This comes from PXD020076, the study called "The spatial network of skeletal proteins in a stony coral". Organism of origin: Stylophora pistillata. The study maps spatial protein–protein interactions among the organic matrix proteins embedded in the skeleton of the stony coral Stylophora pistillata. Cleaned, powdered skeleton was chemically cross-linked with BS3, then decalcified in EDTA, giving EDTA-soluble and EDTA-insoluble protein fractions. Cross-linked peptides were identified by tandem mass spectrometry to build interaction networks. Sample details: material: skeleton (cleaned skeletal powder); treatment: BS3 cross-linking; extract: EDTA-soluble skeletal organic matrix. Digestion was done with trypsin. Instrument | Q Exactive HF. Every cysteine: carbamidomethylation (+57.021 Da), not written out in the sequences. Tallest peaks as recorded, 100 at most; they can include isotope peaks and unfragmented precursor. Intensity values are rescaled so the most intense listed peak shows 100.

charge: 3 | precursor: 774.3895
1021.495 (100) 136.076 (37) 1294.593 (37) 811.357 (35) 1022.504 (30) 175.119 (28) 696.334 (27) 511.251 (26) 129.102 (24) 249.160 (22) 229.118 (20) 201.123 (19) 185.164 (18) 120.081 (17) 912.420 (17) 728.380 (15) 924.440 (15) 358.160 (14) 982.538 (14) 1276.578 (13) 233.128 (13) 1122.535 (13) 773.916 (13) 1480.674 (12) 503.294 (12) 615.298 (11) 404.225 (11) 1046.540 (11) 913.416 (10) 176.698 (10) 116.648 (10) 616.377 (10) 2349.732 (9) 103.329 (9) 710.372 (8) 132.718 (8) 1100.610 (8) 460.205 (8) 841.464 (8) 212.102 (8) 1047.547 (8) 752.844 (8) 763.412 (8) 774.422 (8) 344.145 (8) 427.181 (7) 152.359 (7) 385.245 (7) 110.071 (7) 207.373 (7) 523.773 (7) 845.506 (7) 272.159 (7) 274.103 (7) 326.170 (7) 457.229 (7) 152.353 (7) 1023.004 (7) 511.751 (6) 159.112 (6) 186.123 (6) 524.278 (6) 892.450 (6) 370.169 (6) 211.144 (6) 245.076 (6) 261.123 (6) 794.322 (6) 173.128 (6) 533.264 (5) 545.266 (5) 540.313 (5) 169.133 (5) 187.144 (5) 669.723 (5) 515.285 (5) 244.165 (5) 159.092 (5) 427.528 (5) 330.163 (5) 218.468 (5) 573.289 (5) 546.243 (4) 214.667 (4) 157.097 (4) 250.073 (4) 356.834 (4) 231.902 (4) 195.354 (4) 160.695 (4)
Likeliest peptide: IDEVTGLISVGDTPLDYETQR (very strong)
Chemical formula: C100H161N25O38 | Calculated monoisotopic mass: 2320.1434 Da | Mass error: +1.4 ppm | Backbone bonds with an ion: 15 of 20 | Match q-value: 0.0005 | Protein match: Protocadherin fat-like protein (M1SUQ8) | Position in protein: 623-643 | Precursor neutral mass: 2320.147 Da | Stretches of unproven order: I1-D2, T5-G6, S9-V10, G11-D12, T19-Q20
Fragment assignments: 129.102: int. VG-CO | 136.076: imm. Y | 157.097: int. VG | 175.119: y1 | 201.123: a2 | 211.144: int. PL | 229.118: b2 | 245.076: int. DE | 272.159: int. TGL | 274.103: int. GDT | 326.170: int. PLD | 330.163: a3 | 344.145: int. DEV | 358.160: b3 | 385.245: int. TGLI | 404.225: y3 | 457.229: b4 | 511.251: y8²⁺ | 511.751: y8²⁺+i | 533.264: y4 | 615.298: b6 | 696.334: y5 | 710.372: b7-H2O | 728.380: b7 | 794.322: y6-NH3 | 811.357: y6 | 841.464: b8 | 924.440: y7 | 1021.495: y8 | 1022.504: y8+i | 1122.535: y9 | 1276.578: y11-H2O | 1294.593: y11 | 1480.674: y13